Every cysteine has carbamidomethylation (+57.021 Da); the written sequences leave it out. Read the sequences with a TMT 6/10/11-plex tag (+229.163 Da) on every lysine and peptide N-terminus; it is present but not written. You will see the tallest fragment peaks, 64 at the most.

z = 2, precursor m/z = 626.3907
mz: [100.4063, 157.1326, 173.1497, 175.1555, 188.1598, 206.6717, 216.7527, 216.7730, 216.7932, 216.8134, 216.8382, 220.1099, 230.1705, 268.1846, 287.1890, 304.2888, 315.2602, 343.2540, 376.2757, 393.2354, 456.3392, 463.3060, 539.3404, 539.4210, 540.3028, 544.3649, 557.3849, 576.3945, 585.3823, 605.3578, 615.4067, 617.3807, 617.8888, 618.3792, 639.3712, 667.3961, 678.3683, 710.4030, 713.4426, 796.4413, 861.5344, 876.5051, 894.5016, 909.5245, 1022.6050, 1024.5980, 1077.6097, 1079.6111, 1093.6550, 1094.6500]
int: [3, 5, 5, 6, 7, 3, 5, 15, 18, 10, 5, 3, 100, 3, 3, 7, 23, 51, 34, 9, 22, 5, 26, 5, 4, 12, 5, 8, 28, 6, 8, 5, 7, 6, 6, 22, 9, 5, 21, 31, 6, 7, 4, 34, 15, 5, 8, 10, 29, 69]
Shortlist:
1. LIEGSFK (confidence 75%)
2. anything else (confidence 25%)
Neutral mass: 1250.767 Da
Peak annotations: 376.2757 = y1; 667.3961 = y4; 796.4413 = y5; 909.5245 = y6; 343.2540 = b1; 456.3392 = b2; 585.3823 = b3; 876.5051 = b6; 315.2602 = a1; 557.3849 = a3; 617.3807 = precursor-H2O++; 230.1705 = cleaved tag

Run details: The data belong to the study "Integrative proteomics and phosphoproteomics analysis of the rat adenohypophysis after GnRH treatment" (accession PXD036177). Origin (species): Rattus norvegicus. Conditions of this sample: material: adenohypophysis; multiplexed conditions: negative control and GnRH (gonadorelin) treated. Cleaved with trypsin. Which instrument and fragmentation? Q Exactive HF and HCD.